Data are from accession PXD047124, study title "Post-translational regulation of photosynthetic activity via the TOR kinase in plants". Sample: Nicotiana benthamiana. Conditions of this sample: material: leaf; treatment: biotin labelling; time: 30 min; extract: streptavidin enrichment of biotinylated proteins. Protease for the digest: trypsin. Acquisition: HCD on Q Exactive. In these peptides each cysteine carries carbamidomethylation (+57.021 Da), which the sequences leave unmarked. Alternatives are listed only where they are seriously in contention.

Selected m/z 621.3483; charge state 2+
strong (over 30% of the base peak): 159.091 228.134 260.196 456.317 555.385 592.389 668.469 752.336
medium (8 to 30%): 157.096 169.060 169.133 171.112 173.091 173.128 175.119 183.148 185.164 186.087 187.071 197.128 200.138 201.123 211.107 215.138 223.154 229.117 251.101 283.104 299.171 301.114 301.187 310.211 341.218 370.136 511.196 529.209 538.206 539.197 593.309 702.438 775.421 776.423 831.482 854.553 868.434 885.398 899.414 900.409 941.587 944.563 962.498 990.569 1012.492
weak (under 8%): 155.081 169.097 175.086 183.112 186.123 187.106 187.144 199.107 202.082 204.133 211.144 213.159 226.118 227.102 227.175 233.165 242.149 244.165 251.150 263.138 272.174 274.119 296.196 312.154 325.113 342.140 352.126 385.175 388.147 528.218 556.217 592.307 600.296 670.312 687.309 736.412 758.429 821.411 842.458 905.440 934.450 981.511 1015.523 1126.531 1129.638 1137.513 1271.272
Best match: EGNSWIVPVLK
Confidence in the match: confident, 99%
Modifications: none; Theoretical neutral mass: 1240.6816 Da; Mass error: +0.4 ppm; Explained intensity: 31%; Bond coverage: 7 of 10; Residues the ladder does not order: E1-G2, P8-V9, L10-K11
Assigned peaks:
159.091: immonium W
169.060: b2-H2O
187.071: b2
260.196: y2
283.104: b3-H2O
296.196: int(VPV)
301.114: b3
310.211: int(IVP)
370.136: b4-H2O
388.147: b4
456.317: y4
555.385: y5
556.217: b5-H2O
668.469: y6
687.309: b6
854.553: y7
941.587: y8
Looks chimeric with: LGQLESLEILK [z=2] - b2 171.112, b3 299.171, y6 702.438, y7 831.482, y8 944.563, y10 1129.638